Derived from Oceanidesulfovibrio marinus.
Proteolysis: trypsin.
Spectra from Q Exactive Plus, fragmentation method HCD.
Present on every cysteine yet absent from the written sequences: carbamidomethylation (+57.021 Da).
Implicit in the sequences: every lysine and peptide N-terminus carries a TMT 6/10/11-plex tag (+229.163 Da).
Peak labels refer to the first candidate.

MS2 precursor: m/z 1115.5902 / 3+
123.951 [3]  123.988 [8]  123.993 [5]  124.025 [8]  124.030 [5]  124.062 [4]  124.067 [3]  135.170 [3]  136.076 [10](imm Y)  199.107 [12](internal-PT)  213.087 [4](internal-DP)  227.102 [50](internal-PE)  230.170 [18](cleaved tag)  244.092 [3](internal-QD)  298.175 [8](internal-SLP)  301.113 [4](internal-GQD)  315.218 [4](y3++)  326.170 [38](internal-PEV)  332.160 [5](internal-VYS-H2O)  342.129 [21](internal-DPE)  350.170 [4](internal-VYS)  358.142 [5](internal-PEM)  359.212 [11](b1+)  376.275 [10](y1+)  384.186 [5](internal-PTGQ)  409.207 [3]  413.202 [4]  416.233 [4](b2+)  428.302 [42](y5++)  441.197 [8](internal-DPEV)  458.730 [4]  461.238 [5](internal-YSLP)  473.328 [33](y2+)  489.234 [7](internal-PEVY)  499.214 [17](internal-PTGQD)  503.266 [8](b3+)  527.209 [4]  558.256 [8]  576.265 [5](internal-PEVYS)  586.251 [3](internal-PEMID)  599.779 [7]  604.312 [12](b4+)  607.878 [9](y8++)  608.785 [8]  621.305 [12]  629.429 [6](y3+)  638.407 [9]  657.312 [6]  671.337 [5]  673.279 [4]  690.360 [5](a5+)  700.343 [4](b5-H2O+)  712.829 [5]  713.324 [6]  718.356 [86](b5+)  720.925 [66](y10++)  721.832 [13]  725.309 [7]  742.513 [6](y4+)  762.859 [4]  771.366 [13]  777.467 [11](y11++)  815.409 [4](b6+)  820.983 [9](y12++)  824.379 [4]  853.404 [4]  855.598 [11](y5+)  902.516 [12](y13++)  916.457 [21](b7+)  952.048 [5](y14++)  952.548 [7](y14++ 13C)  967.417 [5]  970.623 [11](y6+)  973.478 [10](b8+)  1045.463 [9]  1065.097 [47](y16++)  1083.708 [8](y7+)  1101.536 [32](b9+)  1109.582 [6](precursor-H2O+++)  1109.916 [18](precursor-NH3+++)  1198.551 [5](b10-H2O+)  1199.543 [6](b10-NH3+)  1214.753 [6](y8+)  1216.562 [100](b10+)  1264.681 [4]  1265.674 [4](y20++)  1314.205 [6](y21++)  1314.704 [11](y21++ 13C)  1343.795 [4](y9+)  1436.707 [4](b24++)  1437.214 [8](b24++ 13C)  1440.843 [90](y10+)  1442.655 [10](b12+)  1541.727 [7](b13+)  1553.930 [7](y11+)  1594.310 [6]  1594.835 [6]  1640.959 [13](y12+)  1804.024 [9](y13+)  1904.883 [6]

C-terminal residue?
Lysine, symbol K.

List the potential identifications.
EGSTNPTGQDPEVYSLPEMIDILRPK
P(correct): 0.99
Another precursor seems to contribute: FEDWCPEWVDYVK/2 at m/z 1116.05, with b3+ at 621.31; y3+ at 638.41; b5+ at 967.42; y8+ at 1264.68